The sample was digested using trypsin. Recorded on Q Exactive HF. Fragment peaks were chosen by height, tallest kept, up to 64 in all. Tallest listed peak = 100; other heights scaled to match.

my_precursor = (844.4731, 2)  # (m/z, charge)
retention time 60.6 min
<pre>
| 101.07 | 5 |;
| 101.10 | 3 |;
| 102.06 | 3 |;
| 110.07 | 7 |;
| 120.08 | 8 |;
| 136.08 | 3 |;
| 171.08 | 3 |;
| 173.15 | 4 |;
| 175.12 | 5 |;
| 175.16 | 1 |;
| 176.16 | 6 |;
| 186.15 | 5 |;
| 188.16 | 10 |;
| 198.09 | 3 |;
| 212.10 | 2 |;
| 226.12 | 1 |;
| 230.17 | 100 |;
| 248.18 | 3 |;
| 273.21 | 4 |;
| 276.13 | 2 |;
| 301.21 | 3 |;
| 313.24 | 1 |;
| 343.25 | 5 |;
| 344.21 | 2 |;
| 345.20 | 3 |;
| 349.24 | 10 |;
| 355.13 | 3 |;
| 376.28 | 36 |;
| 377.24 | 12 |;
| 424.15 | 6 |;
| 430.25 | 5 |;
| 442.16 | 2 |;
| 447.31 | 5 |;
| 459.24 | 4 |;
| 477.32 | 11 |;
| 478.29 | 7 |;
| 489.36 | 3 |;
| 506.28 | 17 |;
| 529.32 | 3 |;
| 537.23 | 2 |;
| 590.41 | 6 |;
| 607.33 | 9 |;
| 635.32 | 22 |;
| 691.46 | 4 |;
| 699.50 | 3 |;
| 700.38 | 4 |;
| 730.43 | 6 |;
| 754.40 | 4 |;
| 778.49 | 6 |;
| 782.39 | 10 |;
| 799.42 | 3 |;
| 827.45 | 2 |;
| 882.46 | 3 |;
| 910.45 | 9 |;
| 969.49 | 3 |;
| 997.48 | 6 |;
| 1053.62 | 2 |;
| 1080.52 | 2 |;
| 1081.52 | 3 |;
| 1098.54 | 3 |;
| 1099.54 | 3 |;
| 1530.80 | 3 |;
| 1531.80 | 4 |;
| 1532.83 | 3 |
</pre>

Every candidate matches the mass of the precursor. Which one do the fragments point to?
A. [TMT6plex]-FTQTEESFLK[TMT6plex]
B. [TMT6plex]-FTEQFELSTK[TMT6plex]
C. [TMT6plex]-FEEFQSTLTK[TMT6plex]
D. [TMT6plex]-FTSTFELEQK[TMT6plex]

Candidate C.

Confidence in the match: 0.99
Explained peaks: 376.28 y1 +K[TMT6plex], 477.32 y2 +T, 590.41 y3 +L, 691.46 y4 +T, 778.49 y5 +S, 1053.62 y7 +FQ, 377.24 b1 +[TMT6plex]-F, 506.28 b2 +E, 635.32 b3 +E, 782.39 b4 +F, 910.45 b5 +Q, 997.48 b6 +S, 1098.54 b7 +T, 1080.52 b7-H2O, 349.24 a1, 478.29 a2, 607.33 a3, 754.40 a4, 882.46 a5, 969.49 a6, 276.13 internal FQ, 101.07 immonium Q, 102.06 immonium E, 120.08 immonium F, 230.17 tag ion, 1099.54 b7 isotope